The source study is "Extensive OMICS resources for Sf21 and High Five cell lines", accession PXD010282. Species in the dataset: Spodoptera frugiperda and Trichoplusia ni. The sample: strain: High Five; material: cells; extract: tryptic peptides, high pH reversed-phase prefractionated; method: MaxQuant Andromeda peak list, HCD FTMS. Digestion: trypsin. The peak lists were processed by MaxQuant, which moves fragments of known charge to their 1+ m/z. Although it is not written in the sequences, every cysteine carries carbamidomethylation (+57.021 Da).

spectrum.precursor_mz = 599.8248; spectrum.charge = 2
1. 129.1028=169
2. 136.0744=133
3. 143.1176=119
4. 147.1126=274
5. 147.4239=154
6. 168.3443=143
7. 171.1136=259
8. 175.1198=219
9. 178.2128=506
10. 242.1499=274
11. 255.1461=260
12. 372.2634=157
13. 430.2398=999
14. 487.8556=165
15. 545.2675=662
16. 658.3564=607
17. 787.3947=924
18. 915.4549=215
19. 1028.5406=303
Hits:
1. AVLQEIN(deam)GPTR | very strong, 99%
Modified residues: deamidation on N7 | Chemical formula: C51H87N15O18 | Error: -0.3 ppm | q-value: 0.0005 | Organism: Trichoplusia ni | Order not shown by the fragments: A1-V2, G8-T10
What each peak is: 430.2398 is y4, 787.3947 is y7, 545.2675 is y5, 658.3564 is y6, 1028.5406 is y9, 242.1499 is internal LQ, 171.1136 is b2, 175.1198 is y1, 915.4549 is y8, 143.1176 is a2